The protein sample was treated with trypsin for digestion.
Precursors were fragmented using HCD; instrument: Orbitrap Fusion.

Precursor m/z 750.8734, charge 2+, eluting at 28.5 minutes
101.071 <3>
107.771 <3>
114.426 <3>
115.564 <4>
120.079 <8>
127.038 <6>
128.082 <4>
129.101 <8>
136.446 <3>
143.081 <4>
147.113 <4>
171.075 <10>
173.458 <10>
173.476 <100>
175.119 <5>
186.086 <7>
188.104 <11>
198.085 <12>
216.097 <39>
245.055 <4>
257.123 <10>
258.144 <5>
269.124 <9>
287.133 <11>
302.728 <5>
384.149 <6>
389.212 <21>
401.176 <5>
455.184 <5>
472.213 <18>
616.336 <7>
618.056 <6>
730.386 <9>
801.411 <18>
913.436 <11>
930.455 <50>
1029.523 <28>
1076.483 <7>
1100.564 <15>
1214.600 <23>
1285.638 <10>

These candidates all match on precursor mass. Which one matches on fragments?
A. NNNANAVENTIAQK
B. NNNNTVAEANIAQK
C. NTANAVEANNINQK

Best fit: C

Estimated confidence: 99%
Peak identities: 101.07 Imm-Q, 129.10 y1-18, 147.11 y1, 186.09 internal AN, 188.10 a2, 198.09 b2-18, 216.10 b2, 257.12 internal ANA, 258.14 y2-17, 269.12 b3-18, 287.13 b3, 384.15 b4-17, 389.21 y3, 401.18 b4, 455.18 b5-17, 472.21 b5, 616.34 y5, 730.39 y6, 801.41 y7, 913.44 y8-17, 930.46 y8, 1029.52 y9, 1100.56 y10, 1214.60 y11, 1285.64 y12